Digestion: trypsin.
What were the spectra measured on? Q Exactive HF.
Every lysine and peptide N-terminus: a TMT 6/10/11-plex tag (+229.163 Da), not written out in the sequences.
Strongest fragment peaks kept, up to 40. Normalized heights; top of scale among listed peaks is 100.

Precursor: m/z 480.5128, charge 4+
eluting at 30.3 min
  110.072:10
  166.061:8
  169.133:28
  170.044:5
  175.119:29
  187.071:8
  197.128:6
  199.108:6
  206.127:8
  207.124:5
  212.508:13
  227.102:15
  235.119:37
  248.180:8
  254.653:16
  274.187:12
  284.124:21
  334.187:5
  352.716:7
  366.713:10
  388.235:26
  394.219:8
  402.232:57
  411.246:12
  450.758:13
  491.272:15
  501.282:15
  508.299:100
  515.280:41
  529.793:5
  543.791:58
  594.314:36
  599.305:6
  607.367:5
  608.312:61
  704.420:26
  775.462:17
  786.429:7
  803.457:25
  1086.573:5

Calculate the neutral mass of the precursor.
Taking the proton mass 1.00728 off the m/z and then multiplying by 4 gives 1918.022 Da.

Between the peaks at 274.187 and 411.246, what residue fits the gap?
They sit 137.059 apart, and that matches histidine (H) (residue mass 137.059).

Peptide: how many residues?
Residues: 16.

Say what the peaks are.
mz,ion
175.12,y1
274.19,y2
411.25,y3
206.13,y3 2+
508.30,y4
254.65,y4 2+
607.37,y5
704.42,y6
352.72,y6 2+
594.31,y11 2+
366.71,b5 2+
803.46,b6
402.23,b6 2+
450.76,b7 2+
515.28,b8 2+
1086.57,b9
543.79,b9 2+
608.31,b10 2+
394.22,y3-NH3
491.27,y4-NH3
786.43,b6-NH3
599.31,b10-H2O 2+
775.46,a6
169.13,int(PV-CO)
187.07,int(EG)
197.13,int(PV)
199.11,int(PE-CO)
207.12,int(PH-CO)
227.10,int(PE)
235.12,int(PH)
284.12,int(PEG)
334.19,int(VPH)
110.07,H immonium

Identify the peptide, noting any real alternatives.
#1 RATSSAPEGEPVPHVR, firm

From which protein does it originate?
Apoptosis-inducing factor 1, mitochondrial (AIFM1, F6WXF6), residues 112 to 127.

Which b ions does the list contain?
b5, b6, b7, b8, b9 and b10.

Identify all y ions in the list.
y1, y2, y3, y4, y5, y6 and y11.

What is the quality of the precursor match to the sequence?
By calculation the m/z is 480.5129, which means an error of -0.1 ppm.